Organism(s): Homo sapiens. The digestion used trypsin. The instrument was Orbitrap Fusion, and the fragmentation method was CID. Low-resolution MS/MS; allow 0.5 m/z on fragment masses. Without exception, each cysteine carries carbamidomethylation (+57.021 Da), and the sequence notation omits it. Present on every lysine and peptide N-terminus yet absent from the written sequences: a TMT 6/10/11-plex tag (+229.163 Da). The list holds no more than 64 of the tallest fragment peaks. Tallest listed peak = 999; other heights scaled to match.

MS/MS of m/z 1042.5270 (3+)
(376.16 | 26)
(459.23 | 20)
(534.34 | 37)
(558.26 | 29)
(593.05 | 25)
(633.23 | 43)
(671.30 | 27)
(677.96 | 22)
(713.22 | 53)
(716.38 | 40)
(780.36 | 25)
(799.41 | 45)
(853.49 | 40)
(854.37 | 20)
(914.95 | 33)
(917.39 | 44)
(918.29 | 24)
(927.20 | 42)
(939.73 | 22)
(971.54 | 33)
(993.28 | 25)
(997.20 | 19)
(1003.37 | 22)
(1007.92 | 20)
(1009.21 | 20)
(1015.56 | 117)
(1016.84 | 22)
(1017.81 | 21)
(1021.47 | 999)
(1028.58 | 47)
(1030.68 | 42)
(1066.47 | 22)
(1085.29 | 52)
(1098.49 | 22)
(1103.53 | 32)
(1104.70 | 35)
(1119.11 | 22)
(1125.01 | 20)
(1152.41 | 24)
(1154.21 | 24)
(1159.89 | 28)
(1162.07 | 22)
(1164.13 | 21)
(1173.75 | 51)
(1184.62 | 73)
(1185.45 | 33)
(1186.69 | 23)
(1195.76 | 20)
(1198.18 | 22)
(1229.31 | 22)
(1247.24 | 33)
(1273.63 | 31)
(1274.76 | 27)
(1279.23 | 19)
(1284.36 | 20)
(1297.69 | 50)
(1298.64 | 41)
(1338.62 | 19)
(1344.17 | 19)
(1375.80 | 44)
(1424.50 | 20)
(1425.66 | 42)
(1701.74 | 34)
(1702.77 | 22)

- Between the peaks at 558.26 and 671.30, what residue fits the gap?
  Difference 113.04, in line with leucine or isoleucine (L/I) (residue mass 113.08).

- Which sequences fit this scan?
  AQELQQTGVLGAFESSFWHM[Oxidation]QEK (confident)

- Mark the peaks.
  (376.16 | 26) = y1
(459.23 | 20) = y5^2
(534.34 | 37) = none
(558.26 | 29) = b3
(593.05 | 25) = none
(633.23 | 43) = y3
(671.30 | 27) = b4
(677.96 | 22) = b11^2
(713.22 | 53) = none
(716.38 | 40) = none
(780.36 | 25) = y4
(799.41 | 45) = b5
(853.49 | 40) = none
(854.37 | 20) = none
(914.95 | 33) = y13^2
(917.39 | 44) = y5
(918.29 | 24) = y5 isotope
(927.20 | 42) = none
(939.73 | 22) = none
(971.54 | 33) = y14^2
(993.28 | 25) = none
(997.20 | 19) = none
(1003.37 | 22) = none
(1007.92 | 20) = none
(1009.21 | 20) = none
(1015.56 | 117) = none
(1016.84 | 22) = none
(1017.81 | 21) = none
(1021.47 | 999) = y15^2
(1028.58 | 47) = b7
(1030.68 | 42) = none
(1066.47 | 22) = none
(1085.29 | 52) = none
(1098.49 | 22) = none
(1103.53 | 32) = y6
(1104.70 | 35) = none
(1119.11 | 22) = none
(1125.01 | 20) = none
(1152.41 | 24) = none
(1154.21 | 24) = none
(1159.89 | 28) = none
(1162.07 | 22) = none
(1164.13 | 21) = y18^2
(1173.75 | 51) = b19^2
(1184.62 | 73) = b9
(1185.45 | 33) = b9 isotope
(1186.69 | 23) = none
(1195.76 | 20) = none
(1198.18 | 22) = none
(1229.31 | 22) = none
(1247.24 | 33) = b20^2
(1273.63 | 31) = none
(1274.76 | 27) = none
(1279.23 | 19) = none
(1284.36 | 20) = none
(1297.69 | 50) = b10
(1298.64 | 41) = b10 isotope
(1338.62 | 19) = none
(1344.17 | 19) = none
(1375.80 | 44) = b22^2
(1424.50 | 20) = y9
(1425.66 | 42) = b12
(1701.74 | 34) = b14
(1702.77 | 22) = b14 isotope

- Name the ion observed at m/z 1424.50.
  What appears at m/z 1424.50 is y9, namely the last 9 residues (SSFWHMQEK), charge 1+.

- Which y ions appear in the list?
  y1, y3, y4, y5, y6, y9, y13, y14, y15 and y18.